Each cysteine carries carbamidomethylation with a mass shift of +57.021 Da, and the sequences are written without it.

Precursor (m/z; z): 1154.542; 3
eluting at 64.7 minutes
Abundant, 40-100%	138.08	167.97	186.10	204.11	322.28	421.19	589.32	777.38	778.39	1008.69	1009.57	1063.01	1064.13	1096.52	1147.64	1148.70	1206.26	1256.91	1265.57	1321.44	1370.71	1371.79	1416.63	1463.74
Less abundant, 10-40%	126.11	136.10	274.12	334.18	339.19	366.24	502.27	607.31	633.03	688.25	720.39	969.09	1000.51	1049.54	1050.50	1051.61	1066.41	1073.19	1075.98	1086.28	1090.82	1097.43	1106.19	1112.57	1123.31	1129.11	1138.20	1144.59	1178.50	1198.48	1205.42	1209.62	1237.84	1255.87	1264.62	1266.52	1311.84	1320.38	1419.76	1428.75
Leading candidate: STYSVSVVETDYDQYALLYSQGSKGPGEDFR
Chance of being right: 0.90
Next best: none
Modified residues: none | Calculated mass: 3460.5947 Da | Explained intensity: 31% | Bond coverage: 11 of 30 | Protein: Prostaglandin-H2 D-isomerase (PTGDS, P41222) | Residues: 114-144 | Protein's organism: Homo sapiens | Precursor neutral mass: 3460.604 Da | Cleavage: one end was not made by the enzyme | Order not shown by the fragments: S1-V8, D13-Y19, G22-K24, P26-D29, F30-R31
Labelled peaks: y2+ 322.28, y6+ 720.39, y7+ 777.38, y10+ 1049.54, y11++ 589.32, y12+ 1264.62, y12++ 633.03, y19++ 1066.41, y20++ 1147.64, y21++ 1205.42, y22++ 1255.87, y23++ 1320.38, b3-H2O+ 334.18, b4-H2O+ 421.19, b6-H2O+ 607.31, b19-H2O++ 1090.82, y18++ or y27+++ 1008.69, b21-H2O++ or b21-NH3++ 1198.48, precursor-H2O+++ 1148.70, imm(Y) 136.10

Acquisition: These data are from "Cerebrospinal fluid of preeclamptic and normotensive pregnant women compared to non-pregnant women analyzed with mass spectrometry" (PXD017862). Species sampled: Homo sapiens. Sample details: material: cerebrospinal fluid. Peptides were produced with trypsin as the protease. Fragment spectra were generated by HCD and measured on Orbitrap Fusion Lumos. Expect fragment mass errors of up to 0.5 m/z.